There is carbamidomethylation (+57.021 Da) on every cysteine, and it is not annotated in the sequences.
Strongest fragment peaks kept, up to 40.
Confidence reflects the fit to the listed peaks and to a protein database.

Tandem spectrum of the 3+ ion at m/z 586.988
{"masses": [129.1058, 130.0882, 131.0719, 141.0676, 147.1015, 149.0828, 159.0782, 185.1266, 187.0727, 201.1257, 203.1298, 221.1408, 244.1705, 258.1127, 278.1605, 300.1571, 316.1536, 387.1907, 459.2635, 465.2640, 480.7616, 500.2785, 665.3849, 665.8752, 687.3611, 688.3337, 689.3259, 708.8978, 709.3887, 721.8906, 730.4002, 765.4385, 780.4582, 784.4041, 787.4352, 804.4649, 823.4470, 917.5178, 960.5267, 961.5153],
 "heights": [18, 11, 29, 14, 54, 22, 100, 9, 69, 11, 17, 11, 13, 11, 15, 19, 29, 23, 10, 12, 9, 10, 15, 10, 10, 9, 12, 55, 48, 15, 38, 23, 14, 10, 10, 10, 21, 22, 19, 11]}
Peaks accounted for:
  823.4470 y6
  960.5267 y7 +H
  480.7616 y7 2+
  730.4002 y12 2+
  187.0727 b2 +DA
  300.1571 b3 +L
  387.1907 b4 +S
  130.0882 y1-NH3
  721.8906 y12-NH3 2+
  159.0782 a2
  316.1536 internal-LSD
Shortlist: {"DALSDLALHFLNK[Carbamyl]MK": "outside chance"}
Precursor neutral mass: 1757.942 Da

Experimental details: The sample was taken from Homo sapiens. The proteins had been digested by trypsin. Fragment spectra were generated by HCD and measured on Q Exactive.